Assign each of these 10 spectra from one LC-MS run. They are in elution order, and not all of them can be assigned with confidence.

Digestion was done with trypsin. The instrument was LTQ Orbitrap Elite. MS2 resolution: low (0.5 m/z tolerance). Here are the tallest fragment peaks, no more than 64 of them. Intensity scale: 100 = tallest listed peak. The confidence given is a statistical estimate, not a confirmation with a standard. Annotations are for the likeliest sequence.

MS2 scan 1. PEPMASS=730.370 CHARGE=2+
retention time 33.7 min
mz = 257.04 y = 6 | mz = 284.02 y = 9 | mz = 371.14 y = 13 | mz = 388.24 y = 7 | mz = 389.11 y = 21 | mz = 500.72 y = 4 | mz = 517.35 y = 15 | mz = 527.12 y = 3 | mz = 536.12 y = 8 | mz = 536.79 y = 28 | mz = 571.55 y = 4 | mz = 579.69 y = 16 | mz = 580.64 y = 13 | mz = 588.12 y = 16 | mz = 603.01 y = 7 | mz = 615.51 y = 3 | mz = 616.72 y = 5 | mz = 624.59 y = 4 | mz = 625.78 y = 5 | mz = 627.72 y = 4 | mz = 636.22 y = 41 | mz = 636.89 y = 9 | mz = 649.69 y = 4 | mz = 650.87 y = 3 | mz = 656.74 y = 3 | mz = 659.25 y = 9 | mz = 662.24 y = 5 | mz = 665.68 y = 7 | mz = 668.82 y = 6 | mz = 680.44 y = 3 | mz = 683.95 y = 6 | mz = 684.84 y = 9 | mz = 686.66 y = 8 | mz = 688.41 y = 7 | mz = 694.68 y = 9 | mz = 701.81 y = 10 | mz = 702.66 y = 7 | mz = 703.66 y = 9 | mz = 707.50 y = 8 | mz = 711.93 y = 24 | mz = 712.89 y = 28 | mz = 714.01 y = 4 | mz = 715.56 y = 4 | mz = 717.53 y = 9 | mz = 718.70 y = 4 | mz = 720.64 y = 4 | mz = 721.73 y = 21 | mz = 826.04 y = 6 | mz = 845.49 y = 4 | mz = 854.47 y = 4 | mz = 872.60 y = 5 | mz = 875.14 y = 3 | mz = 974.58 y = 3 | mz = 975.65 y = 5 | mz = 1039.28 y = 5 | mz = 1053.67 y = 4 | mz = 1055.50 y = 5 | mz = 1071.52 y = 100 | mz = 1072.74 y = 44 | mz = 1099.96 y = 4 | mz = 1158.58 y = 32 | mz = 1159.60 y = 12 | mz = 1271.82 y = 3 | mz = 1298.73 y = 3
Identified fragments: 388.24: y3 | 517.35: y4 | 588.12: y5 | 717.53: y6 | 845.49: y7 | 974.58: y8 | 1071.52: y9 | 1158.58: y10 | 579.69: y10^2 | 1271.82: y11 | 636.22: y11^2 | 389.11: b4 | 872.60: b8 | 1053.67: y9-H2O | 284.02: b3-H2O | 854.47: b8-H2O | 1055.50: b10-NH3 | 371.14: b4-H2O or y3-NH3 | 718.70: y6 isotope | 1159.60: y10 isotope
Call: TSLSPEQEAQ[+0.9840]LQK, 0.99

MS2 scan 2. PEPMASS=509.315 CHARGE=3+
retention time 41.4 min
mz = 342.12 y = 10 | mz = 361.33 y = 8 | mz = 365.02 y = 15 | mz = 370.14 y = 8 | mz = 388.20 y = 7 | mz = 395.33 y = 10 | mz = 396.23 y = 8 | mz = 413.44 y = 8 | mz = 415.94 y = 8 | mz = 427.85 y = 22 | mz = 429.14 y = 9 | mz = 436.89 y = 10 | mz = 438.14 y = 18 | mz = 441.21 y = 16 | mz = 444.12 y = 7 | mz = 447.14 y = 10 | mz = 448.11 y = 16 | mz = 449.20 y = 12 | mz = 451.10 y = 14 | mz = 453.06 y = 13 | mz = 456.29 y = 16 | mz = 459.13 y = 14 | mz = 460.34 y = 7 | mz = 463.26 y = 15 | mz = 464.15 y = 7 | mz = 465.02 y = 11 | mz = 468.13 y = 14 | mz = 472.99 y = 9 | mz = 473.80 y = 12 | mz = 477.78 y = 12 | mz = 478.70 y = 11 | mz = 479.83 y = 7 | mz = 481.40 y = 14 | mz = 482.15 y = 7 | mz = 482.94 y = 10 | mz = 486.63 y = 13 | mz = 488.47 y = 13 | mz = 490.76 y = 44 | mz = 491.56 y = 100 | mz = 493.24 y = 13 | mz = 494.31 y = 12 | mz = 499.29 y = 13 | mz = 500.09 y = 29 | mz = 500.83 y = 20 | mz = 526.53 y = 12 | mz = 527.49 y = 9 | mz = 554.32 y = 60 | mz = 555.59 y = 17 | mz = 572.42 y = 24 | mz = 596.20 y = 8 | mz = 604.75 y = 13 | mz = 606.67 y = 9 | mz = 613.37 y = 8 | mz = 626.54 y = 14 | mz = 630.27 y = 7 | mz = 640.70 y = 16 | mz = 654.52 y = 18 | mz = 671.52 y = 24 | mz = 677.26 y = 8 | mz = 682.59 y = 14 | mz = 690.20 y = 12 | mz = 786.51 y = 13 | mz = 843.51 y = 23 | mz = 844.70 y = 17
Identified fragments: 388.20: y4 | 459.13: y5 | 572.42: y6 | 671.52: y7 | 786.51: y8 | 843.51: y9 | 486.63: y10^2 | 342.12: b3 | 554.32: b5 | 682.59: b6 | 427.85: b8^2 | 690.20: b14^2 | 361.33: b7-H2O^2 | 441.21: b4 or y5-H2O
Call: RGQVLKGDVLAAVAK at M+1, 0.99

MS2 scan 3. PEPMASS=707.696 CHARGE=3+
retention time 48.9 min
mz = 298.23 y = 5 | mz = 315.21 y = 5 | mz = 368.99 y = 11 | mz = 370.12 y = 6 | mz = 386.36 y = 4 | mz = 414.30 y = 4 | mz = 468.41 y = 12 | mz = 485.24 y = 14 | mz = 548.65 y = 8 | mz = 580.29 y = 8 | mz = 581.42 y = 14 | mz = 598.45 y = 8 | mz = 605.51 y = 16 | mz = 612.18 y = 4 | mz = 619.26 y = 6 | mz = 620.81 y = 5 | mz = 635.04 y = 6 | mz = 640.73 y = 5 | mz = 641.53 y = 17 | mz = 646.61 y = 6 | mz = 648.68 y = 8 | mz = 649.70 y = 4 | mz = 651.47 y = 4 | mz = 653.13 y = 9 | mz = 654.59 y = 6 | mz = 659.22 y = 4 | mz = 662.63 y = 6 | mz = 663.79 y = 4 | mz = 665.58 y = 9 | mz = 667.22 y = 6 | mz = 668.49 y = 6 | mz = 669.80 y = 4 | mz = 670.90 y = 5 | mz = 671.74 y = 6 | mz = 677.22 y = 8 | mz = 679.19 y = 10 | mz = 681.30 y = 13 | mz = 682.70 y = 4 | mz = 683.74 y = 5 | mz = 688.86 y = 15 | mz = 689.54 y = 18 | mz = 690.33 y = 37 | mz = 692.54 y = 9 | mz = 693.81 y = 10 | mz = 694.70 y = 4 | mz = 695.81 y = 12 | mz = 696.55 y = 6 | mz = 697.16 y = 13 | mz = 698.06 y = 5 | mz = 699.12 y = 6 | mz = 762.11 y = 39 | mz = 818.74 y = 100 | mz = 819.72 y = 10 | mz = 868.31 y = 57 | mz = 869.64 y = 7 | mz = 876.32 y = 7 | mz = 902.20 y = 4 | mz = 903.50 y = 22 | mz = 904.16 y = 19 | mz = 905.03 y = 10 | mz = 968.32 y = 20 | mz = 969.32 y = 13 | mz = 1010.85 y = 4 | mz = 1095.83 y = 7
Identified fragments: 548.65: y9^2 | 605.51: y10^2 | 640.73: y11^2 | 762.11: y13^2 | 818.74: y14^2 | 868.31: y15^2 | 903.50: y16^2 | 968.32: y17^2 | 315.21: b3 | 386.36: b4 | 485.24: b5 | 598.45: b6 | 580.29: b6-H2O | 581.42: b6-NH3
Call: ANEAVILEANPNYYGEKPK at M+1, 0.90

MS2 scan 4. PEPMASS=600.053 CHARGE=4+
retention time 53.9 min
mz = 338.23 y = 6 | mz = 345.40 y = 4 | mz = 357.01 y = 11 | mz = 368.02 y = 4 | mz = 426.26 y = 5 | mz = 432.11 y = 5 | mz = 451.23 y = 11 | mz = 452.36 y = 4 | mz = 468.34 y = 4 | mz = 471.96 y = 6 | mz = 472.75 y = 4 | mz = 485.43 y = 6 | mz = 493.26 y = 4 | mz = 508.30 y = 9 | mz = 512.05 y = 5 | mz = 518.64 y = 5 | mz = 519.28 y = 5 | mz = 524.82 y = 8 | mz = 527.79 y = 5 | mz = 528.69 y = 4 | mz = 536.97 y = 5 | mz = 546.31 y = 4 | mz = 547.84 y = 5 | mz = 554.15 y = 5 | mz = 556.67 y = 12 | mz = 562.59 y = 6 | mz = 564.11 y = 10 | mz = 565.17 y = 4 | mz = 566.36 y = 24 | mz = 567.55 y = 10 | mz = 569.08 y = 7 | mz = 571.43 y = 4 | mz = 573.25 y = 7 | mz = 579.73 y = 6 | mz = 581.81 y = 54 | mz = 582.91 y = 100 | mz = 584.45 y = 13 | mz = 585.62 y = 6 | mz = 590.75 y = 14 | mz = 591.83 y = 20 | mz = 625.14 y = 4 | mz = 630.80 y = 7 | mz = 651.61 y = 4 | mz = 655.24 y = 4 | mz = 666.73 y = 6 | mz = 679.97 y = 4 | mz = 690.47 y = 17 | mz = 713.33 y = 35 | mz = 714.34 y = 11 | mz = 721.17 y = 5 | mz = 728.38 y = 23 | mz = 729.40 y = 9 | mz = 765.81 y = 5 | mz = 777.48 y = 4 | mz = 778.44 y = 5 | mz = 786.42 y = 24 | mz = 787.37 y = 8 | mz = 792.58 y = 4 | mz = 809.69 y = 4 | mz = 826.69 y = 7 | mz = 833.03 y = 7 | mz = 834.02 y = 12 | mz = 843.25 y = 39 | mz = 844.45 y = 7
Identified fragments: 338.23: y2 | 451.23: y3 | 566.36: y4 | 713.33: y5 | 690.47: y17^3 | 728.38: y18^3 | 786.42: b14^2 | 843.25: b15^2 | 452.36: y3 isotope | 567.55: y4 isotope | 714.34: y5 isotope
Call: NTLSADKNQN[+0.9840]RQEALFDIYR, 0.25 / NTLSADKNQNRQ[+0.9840]EALFDIYR, 0.20 / NTLSADKNQ[+0.9840]NRQEALFDIYR, 0.15 / N[+0.9840]TLSADKNQNRQEALFDIYR, 0.15
Positional isomers that this scan does not fully resolve.

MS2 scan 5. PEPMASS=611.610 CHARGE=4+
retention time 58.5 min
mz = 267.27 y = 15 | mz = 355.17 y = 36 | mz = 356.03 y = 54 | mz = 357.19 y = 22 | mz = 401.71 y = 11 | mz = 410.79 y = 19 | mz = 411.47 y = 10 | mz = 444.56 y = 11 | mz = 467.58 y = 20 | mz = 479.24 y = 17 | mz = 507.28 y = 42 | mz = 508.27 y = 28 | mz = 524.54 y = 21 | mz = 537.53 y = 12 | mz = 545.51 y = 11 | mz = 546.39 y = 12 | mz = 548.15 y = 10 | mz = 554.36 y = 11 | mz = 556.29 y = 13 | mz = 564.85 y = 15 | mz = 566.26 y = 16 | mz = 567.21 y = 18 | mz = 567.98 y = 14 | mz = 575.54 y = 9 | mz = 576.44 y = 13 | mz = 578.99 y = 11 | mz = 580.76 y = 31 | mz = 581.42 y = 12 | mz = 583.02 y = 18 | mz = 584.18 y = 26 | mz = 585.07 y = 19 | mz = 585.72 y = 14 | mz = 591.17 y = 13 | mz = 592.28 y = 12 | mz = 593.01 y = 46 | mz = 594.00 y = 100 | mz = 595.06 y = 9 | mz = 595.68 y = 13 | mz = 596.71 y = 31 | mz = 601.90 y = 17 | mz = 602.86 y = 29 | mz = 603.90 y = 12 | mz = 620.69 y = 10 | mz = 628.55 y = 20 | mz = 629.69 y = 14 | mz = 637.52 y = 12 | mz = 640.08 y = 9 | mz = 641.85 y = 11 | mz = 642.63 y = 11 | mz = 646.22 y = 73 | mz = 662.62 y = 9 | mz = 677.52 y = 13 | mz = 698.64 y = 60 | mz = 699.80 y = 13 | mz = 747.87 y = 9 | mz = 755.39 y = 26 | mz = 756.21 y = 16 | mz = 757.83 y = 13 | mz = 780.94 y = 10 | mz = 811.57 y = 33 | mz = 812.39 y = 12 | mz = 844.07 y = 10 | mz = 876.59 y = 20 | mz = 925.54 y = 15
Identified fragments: 698.64: y12^2 | 811.57: y14^2 | 507.28: b4 | 410.79: b7^2 | 580.76: b10^2 | 637.52: b11^2 | 628.55: y5 or b11-H2O^2
Call: RVNHPSEILNIGQQVKVQIIR at M+2, 0.90

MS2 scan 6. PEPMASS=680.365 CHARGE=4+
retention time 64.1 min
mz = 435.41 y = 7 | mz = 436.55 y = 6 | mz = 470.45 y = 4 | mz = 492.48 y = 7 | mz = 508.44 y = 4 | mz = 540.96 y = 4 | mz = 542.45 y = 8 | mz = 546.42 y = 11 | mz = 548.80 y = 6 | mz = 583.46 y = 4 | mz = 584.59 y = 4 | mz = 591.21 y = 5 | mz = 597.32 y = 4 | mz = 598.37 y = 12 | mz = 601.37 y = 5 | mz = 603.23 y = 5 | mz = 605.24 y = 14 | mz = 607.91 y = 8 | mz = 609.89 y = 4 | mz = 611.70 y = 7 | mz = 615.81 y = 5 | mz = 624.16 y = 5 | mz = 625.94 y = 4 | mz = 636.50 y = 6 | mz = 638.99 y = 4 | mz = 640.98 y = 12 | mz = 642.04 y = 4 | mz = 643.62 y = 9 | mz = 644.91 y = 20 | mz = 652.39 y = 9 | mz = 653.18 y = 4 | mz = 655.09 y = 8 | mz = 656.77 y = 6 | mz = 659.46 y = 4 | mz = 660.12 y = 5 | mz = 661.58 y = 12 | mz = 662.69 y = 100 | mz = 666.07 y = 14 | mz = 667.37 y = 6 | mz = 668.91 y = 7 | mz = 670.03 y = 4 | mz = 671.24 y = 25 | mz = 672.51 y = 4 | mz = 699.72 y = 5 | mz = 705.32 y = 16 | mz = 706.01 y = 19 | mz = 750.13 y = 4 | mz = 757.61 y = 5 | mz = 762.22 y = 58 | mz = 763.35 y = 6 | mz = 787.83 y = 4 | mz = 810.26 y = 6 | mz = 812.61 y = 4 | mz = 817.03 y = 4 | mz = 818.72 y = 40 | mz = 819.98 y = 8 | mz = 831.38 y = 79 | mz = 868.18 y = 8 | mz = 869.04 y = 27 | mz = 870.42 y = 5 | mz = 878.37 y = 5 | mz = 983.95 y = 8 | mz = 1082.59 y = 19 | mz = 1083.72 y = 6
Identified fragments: 605.24: y10^2 | 640.98: y11^2 | 705.32: y12^2 | 762.22: y13^2 | 818.72: y14^2 | 831.38: y22^3 | 869.04: y23^3 | 598.37: b5 | 1082.59: b10 | 655.09: b12^2 | 652.39: b6-NH3 | 1083.72: b10 isotope
Call: ILGWKANEAVILEANPNYYGEKPK at M+1, 0.90

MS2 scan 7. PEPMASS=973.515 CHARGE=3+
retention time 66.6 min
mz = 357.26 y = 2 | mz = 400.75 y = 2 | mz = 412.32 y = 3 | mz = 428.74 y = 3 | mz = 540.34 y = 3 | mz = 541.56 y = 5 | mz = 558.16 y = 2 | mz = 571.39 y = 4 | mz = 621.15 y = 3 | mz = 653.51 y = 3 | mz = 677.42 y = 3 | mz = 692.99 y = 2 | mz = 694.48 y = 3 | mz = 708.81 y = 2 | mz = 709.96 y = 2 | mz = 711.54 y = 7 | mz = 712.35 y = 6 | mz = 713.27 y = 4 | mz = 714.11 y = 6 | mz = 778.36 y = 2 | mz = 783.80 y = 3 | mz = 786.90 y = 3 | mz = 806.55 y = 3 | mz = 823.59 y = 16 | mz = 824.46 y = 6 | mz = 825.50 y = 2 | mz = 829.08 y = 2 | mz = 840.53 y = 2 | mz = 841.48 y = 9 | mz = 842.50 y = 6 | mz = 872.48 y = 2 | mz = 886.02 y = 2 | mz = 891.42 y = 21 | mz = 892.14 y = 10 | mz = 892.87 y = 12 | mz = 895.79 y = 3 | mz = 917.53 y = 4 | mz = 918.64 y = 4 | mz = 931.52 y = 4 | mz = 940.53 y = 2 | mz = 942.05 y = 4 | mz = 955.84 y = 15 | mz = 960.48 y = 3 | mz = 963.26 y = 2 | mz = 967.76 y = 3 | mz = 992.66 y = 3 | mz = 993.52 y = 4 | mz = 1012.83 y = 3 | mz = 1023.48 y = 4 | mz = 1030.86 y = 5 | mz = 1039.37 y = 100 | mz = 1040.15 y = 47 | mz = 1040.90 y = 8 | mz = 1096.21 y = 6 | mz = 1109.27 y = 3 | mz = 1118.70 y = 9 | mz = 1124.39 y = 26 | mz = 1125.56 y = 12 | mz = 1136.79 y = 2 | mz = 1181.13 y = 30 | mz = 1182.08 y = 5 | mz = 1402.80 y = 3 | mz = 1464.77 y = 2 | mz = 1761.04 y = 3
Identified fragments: 891.42: y17^2 | 1039.37: y20^2 | 1124.39: y22^2 | 1181.13: y23^2 | 558.16: b5 | 841.48: b8 | 1136.79: b11 | 823.59: b8-H2O | 1118.70: b11-H2O | 842.50: b8 isotope
Call: QTAQELGIPVVPGSDGEVKPENALEIAR at M+1, 0.45 / QTAQELGIPVVPGSDGEVKPEN[+0.9840]ALEIAR, 0.25
Deamidation and a 13C precursor both add about 1 Da.

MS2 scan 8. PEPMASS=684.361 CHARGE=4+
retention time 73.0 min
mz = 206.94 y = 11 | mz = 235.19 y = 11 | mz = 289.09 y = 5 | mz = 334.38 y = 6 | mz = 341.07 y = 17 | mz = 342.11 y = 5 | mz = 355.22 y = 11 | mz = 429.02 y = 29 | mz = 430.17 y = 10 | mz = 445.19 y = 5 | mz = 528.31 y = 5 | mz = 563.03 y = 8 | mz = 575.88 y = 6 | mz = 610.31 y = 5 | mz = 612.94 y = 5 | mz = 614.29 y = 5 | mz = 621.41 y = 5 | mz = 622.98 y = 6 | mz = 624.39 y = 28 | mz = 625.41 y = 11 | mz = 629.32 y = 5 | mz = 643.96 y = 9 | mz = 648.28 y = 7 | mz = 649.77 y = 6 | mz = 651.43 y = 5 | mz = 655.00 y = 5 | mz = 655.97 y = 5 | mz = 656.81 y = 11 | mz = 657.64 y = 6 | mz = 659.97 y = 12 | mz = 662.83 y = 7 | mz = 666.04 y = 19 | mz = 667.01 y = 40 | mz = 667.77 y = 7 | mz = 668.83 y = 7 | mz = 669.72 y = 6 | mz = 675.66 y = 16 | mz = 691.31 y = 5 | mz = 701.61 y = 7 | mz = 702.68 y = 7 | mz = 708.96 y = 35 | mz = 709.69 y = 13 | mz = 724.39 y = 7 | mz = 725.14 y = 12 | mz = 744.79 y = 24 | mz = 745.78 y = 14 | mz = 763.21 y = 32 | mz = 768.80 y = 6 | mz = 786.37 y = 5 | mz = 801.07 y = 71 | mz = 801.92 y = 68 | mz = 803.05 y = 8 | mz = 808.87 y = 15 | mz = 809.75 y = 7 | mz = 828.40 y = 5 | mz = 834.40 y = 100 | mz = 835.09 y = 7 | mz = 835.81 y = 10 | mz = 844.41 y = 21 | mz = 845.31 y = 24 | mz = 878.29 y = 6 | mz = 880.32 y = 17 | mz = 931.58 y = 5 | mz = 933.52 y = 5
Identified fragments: 931.58: y8 | 708.96: y13^2 | 808.87: y15^2 | 880.32: y17^2 | 763.21: y22^3 | 801.07: y23^3 | 834.40: y24^3 | 235.19: b2 | 621.41: b6 | 659.97: b13^2 | 845.31: b8-H2O | 744.79: b15^2 or y14^2 | 844.41: y7 or y16^2
Call: AYVDN[+0.9840]GNKLAAEAGLSDLSLEEVVKK, 0.65 / AYVDNGN[+0.9840]KLAAEAGLSDLSLEEVVKK, 0.20
Positional isomers that this scan does not fully resolve.

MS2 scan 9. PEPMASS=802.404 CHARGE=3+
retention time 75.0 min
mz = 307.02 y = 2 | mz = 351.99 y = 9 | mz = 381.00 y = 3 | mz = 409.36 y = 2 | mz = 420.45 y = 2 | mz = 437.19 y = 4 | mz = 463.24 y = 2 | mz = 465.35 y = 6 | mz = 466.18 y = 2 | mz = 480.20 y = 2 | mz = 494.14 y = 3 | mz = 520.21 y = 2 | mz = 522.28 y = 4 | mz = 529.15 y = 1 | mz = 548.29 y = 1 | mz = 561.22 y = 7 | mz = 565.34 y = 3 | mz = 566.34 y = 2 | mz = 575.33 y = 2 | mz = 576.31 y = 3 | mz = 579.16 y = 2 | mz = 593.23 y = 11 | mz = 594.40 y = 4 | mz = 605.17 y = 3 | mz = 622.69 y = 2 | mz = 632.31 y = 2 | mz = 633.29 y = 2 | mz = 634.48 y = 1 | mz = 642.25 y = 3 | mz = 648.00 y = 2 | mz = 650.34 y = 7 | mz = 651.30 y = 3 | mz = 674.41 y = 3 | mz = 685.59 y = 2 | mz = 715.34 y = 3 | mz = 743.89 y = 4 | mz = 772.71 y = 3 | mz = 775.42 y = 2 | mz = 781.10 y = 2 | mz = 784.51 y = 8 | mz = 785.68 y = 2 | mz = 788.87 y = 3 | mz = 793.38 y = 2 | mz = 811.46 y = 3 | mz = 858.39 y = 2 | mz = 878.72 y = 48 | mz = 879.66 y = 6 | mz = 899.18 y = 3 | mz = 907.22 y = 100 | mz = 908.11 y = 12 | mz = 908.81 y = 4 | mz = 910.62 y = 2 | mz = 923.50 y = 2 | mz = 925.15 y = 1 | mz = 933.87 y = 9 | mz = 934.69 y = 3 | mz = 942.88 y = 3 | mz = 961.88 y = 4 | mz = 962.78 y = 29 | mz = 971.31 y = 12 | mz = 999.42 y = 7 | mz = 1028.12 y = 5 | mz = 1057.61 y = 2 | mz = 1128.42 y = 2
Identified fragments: 561.22: y5 | 674.41: y6 | 811.46: y7 | 910.62: y8 | 715.34: y13^2 | 743.89: y14^2 | 907.22: y17^2 | 971.31: y18^2 | 351.99: b3 | 465.35: b4 | 593.23: b5 | 962.78: y18-NH3^2 | 576.31: b5-NH3 | 466.18: b4 isotope | 594.40: b5 isotope
Call: FGFIQPDNGGTDVFVHISAVER, 0.99

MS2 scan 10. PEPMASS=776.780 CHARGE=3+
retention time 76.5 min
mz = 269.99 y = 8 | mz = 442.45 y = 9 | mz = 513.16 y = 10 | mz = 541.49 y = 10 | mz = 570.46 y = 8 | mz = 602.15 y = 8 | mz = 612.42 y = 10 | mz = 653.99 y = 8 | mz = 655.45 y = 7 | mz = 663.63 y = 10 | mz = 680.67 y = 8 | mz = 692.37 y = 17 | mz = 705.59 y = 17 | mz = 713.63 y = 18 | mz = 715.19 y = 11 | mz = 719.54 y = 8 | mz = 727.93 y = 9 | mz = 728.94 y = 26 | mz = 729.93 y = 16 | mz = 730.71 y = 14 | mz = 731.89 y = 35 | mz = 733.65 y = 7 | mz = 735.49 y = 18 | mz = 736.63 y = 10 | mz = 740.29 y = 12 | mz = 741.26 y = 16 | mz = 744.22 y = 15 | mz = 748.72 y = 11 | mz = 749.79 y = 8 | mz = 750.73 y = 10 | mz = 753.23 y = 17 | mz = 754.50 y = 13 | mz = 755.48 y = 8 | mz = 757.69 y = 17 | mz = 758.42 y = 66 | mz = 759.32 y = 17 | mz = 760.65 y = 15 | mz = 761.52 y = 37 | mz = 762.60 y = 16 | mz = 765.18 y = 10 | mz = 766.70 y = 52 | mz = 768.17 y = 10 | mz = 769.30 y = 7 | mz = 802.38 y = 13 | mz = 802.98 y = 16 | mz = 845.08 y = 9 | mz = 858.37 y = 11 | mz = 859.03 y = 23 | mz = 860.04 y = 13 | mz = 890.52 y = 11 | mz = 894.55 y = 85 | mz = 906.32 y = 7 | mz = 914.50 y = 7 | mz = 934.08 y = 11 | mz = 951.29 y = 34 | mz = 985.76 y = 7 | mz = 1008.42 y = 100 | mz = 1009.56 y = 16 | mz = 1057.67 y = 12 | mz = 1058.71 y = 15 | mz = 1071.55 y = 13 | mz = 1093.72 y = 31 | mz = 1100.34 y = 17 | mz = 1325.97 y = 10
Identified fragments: 890.52: y9 | 766.70: y15^2 | 858.37: y17^2 | 1008.42: y20^2 | 1057.67: y21^2 | 705.59: y21^3 | 541.49: b6 | 612.42: b7 | 719.54: b15^2 | 934.08: b19^2 | 680.67: b21^3 | 727.93: b23^3 | 985.76: y10-H2O | 653.99: b14-H2O^2 | 802.38: y16^2 or y8-NH3
Call: AAAVDIAIAASEKLLAEKTTAAAK at M+1, 0.90